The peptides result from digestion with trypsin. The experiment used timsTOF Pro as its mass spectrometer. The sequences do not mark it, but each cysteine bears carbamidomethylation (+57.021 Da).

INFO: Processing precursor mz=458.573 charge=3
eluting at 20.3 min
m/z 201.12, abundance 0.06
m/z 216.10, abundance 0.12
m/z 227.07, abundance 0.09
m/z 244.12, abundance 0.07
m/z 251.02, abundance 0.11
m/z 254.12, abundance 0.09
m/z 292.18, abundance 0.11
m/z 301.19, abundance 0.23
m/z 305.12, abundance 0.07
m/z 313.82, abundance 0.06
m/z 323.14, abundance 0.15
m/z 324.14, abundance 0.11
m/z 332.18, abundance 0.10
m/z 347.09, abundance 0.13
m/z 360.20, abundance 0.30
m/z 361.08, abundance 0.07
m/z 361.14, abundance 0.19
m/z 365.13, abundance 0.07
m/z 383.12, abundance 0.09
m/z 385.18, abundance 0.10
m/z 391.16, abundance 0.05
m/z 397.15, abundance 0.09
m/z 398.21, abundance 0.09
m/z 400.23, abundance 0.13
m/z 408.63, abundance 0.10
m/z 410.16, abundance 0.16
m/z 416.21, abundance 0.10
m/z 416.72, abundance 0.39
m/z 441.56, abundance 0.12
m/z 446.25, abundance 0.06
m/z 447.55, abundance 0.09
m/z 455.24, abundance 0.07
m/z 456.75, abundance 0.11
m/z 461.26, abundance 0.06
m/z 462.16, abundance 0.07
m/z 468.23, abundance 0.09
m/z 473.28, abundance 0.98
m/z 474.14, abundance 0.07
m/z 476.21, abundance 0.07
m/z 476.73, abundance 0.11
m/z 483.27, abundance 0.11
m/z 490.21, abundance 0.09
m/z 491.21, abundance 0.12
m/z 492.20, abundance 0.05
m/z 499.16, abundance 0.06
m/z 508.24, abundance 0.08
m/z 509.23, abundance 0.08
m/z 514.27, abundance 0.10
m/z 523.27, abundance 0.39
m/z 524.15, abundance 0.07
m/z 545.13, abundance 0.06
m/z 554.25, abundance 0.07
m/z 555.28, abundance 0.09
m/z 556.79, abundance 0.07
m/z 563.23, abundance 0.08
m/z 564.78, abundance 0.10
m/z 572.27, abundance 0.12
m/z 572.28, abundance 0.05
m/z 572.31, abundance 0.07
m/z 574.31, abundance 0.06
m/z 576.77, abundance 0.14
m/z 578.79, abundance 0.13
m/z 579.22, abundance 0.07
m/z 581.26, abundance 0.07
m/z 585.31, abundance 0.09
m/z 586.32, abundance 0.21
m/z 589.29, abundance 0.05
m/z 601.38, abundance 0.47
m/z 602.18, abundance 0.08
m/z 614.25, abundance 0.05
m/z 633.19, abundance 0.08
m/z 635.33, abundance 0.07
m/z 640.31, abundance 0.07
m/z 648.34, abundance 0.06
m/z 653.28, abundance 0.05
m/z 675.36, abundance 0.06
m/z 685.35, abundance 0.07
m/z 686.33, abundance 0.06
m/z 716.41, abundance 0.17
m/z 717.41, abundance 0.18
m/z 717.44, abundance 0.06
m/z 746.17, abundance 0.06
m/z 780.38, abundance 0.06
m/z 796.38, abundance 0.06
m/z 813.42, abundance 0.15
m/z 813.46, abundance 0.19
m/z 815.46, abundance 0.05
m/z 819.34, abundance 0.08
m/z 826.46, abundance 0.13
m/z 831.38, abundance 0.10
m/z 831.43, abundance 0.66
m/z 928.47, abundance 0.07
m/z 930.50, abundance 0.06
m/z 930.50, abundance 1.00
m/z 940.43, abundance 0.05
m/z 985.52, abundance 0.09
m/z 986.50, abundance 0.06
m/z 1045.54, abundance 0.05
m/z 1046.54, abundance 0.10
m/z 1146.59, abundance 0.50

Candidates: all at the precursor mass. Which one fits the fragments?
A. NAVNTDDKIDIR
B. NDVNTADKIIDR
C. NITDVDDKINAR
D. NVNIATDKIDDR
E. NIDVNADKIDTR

The peptide is NITDVDDKINAR (C).

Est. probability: 99%
Fragment assignments: 301.19: y(5)++, 360.20: y(3), 416.21: y(7)++, 456.75: y(8)-H2O++, 473.28: y(4), 514.27: y(9)-H2O++, 523.27: y(9)++, 564.78: b(10)++, 601.38: y(5), 716.41: y(6), 813.42: y(7)-H2O, 831.43: y(7), 930.50: y(8), 1045.54: y(9), 1146.59: y(10)